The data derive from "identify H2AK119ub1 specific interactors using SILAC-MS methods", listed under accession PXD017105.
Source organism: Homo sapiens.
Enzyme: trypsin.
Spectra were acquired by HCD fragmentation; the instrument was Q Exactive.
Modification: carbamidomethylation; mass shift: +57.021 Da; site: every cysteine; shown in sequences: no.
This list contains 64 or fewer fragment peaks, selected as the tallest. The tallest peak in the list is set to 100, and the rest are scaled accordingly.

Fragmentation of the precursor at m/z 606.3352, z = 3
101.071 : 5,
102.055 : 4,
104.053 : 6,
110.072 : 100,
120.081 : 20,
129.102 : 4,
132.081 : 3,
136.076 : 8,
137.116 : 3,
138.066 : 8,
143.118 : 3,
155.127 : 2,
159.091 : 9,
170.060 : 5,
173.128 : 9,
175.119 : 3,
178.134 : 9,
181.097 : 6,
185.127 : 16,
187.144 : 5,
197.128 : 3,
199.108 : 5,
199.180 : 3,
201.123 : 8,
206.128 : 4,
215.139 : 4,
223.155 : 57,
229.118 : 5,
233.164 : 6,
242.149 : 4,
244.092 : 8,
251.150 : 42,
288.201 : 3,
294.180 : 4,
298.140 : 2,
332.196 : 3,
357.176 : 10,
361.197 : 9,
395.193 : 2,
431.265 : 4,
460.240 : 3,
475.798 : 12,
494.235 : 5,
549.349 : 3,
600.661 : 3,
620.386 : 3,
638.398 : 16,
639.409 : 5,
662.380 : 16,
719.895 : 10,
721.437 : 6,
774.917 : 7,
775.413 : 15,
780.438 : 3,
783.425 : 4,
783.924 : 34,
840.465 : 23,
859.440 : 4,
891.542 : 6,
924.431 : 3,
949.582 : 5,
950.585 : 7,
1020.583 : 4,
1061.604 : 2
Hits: no reliable match
Precursor neutral mass: 1815.984 Da